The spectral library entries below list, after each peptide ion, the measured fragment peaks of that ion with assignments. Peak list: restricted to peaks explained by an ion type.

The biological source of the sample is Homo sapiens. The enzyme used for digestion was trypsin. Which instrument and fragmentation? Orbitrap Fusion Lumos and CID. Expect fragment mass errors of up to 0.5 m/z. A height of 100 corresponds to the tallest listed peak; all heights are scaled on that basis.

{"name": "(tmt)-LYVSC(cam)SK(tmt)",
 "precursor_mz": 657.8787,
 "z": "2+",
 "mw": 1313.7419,
 "mz": [315.3, 343.3, 376.2, 463.3, 478.3, 506.3, 577.4, 605.4, 623.3, 649.0, 692.4, 710.4, 711.3, 809.5, 824.5, 834.5, 852.4, 939.5, 972.6],
 "intensity": [16.6, 41.3, 12.6, 18.2, 8.2, 52.5, 8.3, 51.8, 19.6, 22.7, 15.7, 74.1, 3.8, 51.7, 3.4, 3.0, 6.6, 7.7, 100.0],
 "assignment": ["a1", "b1", "y1", "y2", "a2", "b2", "a3", "b3", "y3", "p-H2O++", "b4", "y4", "y4 isotope", "y5", "a5", "b5-H2O", "b5", "b6", "y6"]}
Probability: 99%

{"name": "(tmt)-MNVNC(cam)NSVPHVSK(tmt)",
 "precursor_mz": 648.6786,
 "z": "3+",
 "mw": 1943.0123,
 "mz": [350.2, 376.2, 398.8, 448.5, 463.3, 464.2, 475.2, 516.3, 525.3, 562.4, 563.4, 565.8, 574.4, 642.8, 688.4, 691.9, 699.4, 741.4, 785.0, 796.5, 797.5, 848.4, 962.4, 1031.4, 1049.5, 1050.4, 1130.5, 1148.5, 1149.6],
 "intensity": [17.8, 11.7, 90.6, 4.3, 58.0, 4.7, 3.2, 37.1, 29.9, 54.4, 3.9, 4.4, 10.7, 8.1, 13.8, 30.4, 11.2, 18.3, 4.2, 100.0, 11.0, 4.2, 3.6, 13.2, 12.1, 3.6, 7.6, 67.6, 10.8],
 "assignment": ["y4++", "y1", "y5++", "y6++", "y2", "y2 isotope", "b2", "b7-H2O++", "b7++", "y3", "y3 isotope", "b8-H2O++", "b3", "p-H2O+++", "b4", "b10++", "y4", "b11++", "b12++", "y5", "y5 isotope", "b5", "b6", "b7-H2O", "b7", "b7 isotope", "b8-H2O", "b8", "b8 isotope"]}
Probability: 99%

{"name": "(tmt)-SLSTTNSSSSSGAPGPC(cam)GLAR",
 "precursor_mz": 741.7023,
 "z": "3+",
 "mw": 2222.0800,
 "mz": [337.2, 414.3, 416.3, 430.3, 449.8, 517.4, 576.3, 582.3, 591.2, 618.5, 625.9, 654.4, 663.4, 673.3, 690.1, 698.9, 719.5, 730.4, 767.0, 776.1, 827.5, 828.4, 833.5, 898.5, 904.5, 920.5, 955.5, 1007.5, 1025.1, 1042.6, 1094.5, 1325.7, 1396.7, 1397.6],
 "intensity": [2.2, 41.0, 3.3, 1.8, 3.4, 2.0, 1.5, 9.5, 2.1, 3.0, 9.2, 34.3, 8.7, 7.3, 27.0, 65.8, 3.4, 5.0, 3.1, 2.7, 100.0, 11.1, 5.5, 5.0, 2.7, 3.6, 9.6, 4.4, 6.4, 3.0, 2.7, 1.9, 19.5, 3.1],
 "assignment": ["y6++", "y8++", "y4", "b2", "y9++", "b3", "y5", "b10-H2O++", "b10++", "b4", "b11-H2O++", "b12-H2O++", "b12++", "y6", "b13-H2O++", "b13++", "b5", "y7", "b15-H2O++", "b15++", "y8", "y8 isotope", "b6", "y9", "b17++", "b7", "y10", "b8", "b20++", "y11", "b9", "b12", "b13", "b13 isotope"]}
Probability: 99%

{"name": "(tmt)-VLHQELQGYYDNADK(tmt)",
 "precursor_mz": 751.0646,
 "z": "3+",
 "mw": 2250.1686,
 "mz": [354.4, 376.3, 377.3, 418.9, 442.3, 475.5, 491.3, 492.3, 539.5, 562.3, 563.2, 568.1, 579.4, 580.4, 649.6, 652.0, 676.4, 677.4, 707.5, 708.6, 788.3, 791.4, 792.4, 836.6, 880.9, 937.4, 938.7, 949.5, 950.6, 954.5, 955.5, 1077.7, 1117.5, 1174.5],
 "intensity": [16.5, 28.0, 8.3, 39.1, 7.7, 42.7, 43.6, 12.6, 94.4, 22.5, 8.4, 84.0, 24.2, 10.7, 100.0, 10.6, 34.8, 15.9, 8.4, 11.3, 13.9, 46.7, 21.6, 13.2, 12.0, 8.5, 33.5, 15.0, 10.7, 54.1, 39.9, 7.4, 9.0, 25.7],
 "assignment": ["b4++", "y1", "y1 isotope", "b5++", "b2", "b6++", "y2", "y2 isotope", "b7++", "y3", "y3 isotope", "b8++", "b3", "b3 isotope", "b9++", "y9++", "y4", "y4 isotope", "b4", "y10++", "b11++", "y5", "y5 isotope", "b5 or b12-H2O++", "b13++", "y6-NH3", "b14++", "b6", "b6 isotope", "y6", "y6 isotope", "b7", "y7", "y8"]}
Probability: 99%

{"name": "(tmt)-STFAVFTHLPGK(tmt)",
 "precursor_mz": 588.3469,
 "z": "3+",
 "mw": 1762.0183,
 "mz": [376.3, 433.3, 492.4, 530.3, 531.3, 551.9, 560.9, 617.4, 636.3, 643.4, 735.4, 780.5, 882.5, 965.5, 966.4, 983.5, 984.5],
 "intensity": [3.0, 2.1, 2.7, 100.0, 8.2, 24.0, 55.3, 81.9, 1.4, 10.2, 4.5, 1.3, 4.6, 3.9, 1.1, 12.1, 2.5],
 "assignment": ["y1", "y2", "b7++", "y3", "y3 isotope", "b8-H2O++", "b8++", "b9++", "b4", "y4", "b5", "y5", "b6", "b7-H2O", "b7-H2O isotope", "b7", "b7 isotope"]}
Probability: 99%